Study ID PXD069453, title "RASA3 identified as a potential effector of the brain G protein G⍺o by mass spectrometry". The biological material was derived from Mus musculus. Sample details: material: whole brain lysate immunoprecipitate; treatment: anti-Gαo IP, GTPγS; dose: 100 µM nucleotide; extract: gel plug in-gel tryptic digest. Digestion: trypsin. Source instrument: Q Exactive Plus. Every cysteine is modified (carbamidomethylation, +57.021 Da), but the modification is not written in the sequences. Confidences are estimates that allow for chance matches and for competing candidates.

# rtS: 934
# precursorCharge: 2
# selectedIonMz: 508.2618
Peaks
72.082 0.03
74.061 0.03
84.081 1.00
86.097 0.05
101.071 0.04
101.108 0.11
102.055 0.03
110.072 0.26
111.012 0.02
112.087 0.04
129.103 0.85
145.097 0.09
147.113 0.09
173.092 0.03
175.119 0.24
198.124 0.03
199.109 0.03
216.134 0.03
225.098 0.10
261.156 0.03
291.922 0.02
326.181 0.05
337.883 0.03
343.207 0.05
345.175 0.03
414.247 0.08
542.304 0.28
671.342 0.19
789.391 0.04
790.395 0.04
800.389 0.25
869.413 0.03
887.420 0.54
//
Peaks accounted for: 175.12: y1 | 343.21: y3 | 414.25: y4 | 542.30: y6 | 671.34: y7 | 800.39: y8 | 887.42: y9 | 216.13: b2 | 345.18: b3 | 326.18: y3-NH3 | 869.41: y9-H2O | 198.12: b2-H2O | 199.11: b2-NH3 | 101.11: a1 | 84.08: Imm-K-NH3 | 102.06: Imm-E | 112.09: Imm-R-NH3
What it could be:
#1 KSEEGAAPAR 99%
Calculated mass: 1014.5094 Da; Precursor mass error: -0.4 ppm; Intensity explained: 63%; Backbone bonds with an ion: 7 of 9; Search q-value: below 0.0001; From protein: Tyrosine-protein kinase ABL2 (Abl2, Q4JIM5); Residues: 838-847; Species: Mus musculus; Precursor neutral mass: 1014.509 Da; Residues whose order the peaks leave open: G5-A6, P8-A9